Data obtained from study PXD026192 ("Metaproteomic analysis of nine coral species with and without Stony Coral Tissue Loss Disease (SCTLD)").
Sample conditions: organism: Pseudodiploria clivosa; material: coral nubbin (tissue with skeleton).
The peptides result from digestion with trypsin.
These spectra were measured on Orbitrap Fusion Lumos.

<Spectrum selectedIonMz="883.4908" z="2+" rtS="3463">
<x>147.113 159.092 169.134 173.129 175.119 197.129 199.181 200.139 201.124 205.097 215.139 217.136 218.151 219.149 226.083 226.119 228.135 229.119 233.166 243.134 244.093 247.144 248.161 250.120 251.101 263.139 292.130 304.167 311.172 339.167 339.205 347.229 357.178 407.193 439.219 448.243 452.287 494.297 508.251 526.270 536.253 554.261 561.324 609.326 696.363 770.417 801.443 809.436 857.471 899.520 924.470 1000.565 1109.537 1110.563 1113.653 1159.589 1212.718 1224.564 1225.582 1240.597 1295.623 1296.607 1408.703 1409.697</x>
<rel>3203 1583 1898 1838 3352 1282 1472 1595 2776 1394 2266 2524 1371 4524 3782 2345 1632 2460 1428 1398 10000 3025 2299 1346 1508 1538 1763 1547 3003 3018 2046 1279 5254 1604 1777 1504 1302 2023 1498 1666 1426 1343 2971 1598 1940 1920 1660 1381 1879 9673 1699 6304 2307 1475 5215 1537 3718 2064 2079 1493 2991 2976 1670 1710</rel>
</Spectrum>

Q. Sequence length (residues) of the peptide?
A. A total of 16 residues.

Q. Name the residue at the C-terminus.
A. The residue is lysine (K).

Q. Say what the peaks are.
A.
147.113,y1
218.151,y2
448.243,y4
561.324,y5
899.520,y8
1000.565,y9
1113.653,y10
1212.718,y11
247.144,b2
304.167,b3
554.261,b5
200.139,y2-18
201.124,y2-17
536.253,b5-18
219.149,a2
526.270,a5
292.130,internal FGS
339.205,internal PQL
407.193,internal GSYV
452.287,internal PQLL

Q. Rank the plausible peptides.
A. {"VFGSYVITPQLLTEAK": "99%"}

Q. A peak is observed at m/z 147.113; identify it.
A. The peak at m/z 147.113 belongs to y1, i.e. the last residue (K), charge 1+.